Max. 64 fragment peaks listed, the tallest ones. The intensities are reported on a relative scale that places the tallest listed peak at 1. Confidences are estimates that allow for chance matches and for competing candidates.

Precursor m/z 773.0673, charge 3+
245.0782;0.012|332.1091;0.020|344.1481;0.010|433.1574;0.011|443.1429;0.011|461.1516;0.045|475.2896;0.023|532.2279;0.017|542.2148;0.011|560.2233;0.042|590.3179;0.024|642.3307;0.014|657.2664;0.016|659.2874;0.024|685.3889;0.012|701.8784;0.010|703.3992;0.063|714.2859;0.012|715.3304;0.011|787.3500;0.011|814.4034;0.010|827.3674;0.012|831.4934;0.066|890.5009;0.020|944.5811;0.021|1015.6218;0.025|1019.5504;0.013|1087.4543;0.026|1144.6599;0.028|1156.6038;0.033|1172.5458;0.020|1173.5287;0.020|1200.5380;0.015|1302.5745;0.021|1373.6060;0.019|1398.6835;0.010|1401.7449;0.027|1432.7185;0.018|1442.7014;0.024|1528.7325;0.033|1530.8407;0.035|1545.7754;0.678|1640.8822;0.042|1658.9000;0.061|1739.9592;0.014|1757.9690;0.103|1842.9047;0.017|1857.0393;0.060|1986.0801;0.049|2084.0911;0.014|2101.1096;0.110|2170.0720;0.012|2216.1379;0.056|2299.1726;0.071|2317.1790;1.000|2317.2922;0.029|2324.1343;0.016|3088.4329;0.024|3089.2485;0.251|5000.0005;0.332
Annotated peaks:
ion	m/z
y5	475.29
y6	590.32
y7	703.40
y8	831.49
y9	944.58
y10	1015.62
y11	1144.66
y13²⁺	701.88
y14	1530.84
y15	1658.90
y16	1757.97
y17	1857.04
y18	1986.08
y19	2101.11
y20	2216.14
b3	332.11
b4	461.15
b5	560.22
b6	659.29
b7	787.35
b10	1173.53
b11	1302.57
b12	1373.61
b16	1842.90
y7-H2O	685.39
y15-H2O	1640.88
y16-H2O	1739.96
y19-NH3	2084.09
b4-H2O	443.14
b5-H2O	542.21
a4	433.16
a5	532.23
precursor	2317.18
int(DEV)	344.15
Sequence: TDDEVVQKEEEAIKLDGLSAK
Posterior probability: 0.99
Could also be: none in contention
Modified residues: none | Molecular formula: C98H165N25O39 | Calculated monoisotopic mass: 2316.1697 Da | Precursor error: +4.5 ppm | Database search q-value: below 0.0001

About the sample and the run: The sample material stems from Adineta vaga. Sample conditions: material: whole animal soluble protein extract. Digestion of the proteins employed trypsin. The mass spectrometer was timsTOF Pro.